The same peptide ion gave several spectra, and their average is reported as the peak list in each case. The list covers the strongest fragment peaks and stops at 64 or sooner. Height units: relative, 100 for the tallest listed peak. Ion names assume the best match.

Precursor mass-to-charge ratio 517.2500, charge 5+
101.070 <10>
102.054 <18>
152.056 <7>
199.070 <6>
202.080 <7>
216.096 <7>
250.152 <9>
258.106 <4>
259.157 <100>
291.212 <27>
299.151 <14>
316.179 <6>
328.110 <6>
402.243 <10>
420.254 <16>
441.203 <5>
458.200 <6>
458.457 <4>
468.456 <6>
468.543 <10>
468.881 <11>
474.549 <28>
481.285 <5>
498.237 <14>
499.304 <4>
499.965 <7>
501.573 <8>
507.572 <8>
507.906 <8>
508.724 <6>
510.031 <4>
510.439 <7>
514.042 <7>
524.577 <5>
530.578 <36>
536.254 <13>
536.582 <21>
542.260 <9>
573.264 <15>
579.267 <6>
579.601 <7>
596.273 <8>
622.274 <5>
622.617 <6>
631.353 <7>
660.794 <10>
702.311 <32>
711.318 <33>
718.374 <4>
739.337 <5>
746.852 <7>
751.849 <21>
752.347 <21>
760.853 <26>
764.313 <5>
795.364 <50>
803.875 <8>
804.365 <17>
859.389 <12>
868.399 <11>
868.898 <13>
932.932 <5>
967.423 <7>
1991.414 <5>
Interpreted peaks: y_1 at 291.212, y_2 at 420.254, y_4 at 631.353, y_4^2 at 316.179, y_5 at 718.374, b_10^2 at 660.794, b_11^2 at 711.318, b_11^3 at 474.549, b_12^2 at 760.853, b_12^3 at 507.572, b_13^2 at 804.365, b_13^3 at 536.582, b_14^2 at 868.399, b_14^3 at 579.267, b_15^3 at 622.274, y_2-18 at 402.243, y_3-18 at 499.304, y_3-18^2 at 250.152, b_11-18^2 at 702.311, b_12-18^2 at 751.849, b_12-17^2 at 752.347, b_13-18^2 at 795.364, b_14-18^2 at 859.389, b_16-18^2 at 967.423, internal SN at 202.080, internal SQ at 216.096, internal QE at 258.106, Q immonium at 101.070, E immonium at 102.054, b_12^3+i at 507.906, b_14^3+i at 579.601, b_15^3+i at 622.617, b_14^2+i at 868.898
Proposed peptide: [iTRAQ4plex]-NAHETVEHEETVSQESNPEK[iTRAQ4plex] (99%)
Molecular formula: C101[13C]6H168N30[15N]2O42
Calculated monoisotopic mass: 2581.2136 Da
Cleavages seen: 9 of 19

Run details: The analysed material came from Plasmodium falciparum. These are HCD spectra.